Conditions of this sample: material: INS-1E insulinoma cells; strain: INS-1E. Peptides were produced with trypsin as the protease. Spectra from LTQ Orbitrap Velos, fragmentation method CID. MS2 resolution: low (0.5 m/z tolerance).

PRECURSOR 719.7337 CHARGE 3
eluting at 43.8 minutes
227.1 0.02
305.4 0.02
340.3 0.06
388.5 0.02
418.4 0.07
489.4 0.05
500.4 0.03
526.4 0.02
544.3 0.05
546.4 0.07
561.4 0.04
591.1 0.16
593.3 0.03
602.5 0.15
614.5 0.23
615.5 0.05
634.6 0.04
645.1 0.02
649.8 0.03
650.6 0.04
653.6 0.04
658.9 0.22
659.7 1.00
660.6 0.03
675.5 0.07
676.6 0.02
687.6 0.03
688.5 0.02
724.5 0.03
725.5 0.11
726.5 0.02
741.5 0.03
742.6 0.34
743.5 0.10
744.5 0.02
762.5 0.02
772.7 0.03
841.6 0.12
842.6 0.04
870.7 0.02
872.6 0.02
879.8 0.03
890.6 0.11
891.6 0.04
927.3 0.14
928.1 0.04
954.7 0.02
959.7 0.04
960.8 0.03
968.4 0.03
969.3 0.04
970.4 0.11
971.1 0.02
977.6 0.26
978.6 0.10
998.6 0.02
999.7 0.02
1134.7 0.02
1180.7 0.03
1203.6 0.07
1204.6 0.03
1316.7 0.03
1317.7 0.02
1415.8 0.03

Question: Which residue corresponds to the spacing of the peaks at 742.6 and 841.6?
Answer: Gap 99.0: valine (V), residue mass 99.1.

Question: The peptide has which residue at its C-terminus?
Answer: Tyrosine (Y).

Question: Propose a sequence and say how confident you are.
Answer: (itraq8)-LQESQSPELVQK(itraq8)Y, secure, 99%

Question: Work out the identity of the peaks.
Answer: 418.4 = b1, 489.4 = b6++, 546.4 = b2, 591.1 = y7++, 602.5 = b8++, 614.5 = y2, 615.5 = y2 isotope, 634.6 = y8++, 658.9 = b9++, 675.5 = b3, 676.6 = b3 isotope, 724.5 = y3-H2O, 725.5 = y3-NH3, 726.5 = y3-NH3 isotope, 742.6 = y3, 743.5 = y3 isotope, 762.5 = b4, 772.7 = b11++, 841.6 = y4, 842.6 = y4 isotope, 870.7 = y12++, 872.6 = b5-H2O, 890.6 = b5, 891.6 = b5 isotope, 954.7 = y5, 959.7 = b6-H2O, 960.8 = b6-H2O isotope, 977.6 = b6, 978.6 = b6 isotope, 1180.7 = y7, 1203.6 = b8, 1204.6 = b8 isotope, 1316.7 = b9, 1317.7 = b9 isotope, 1415.8 = b10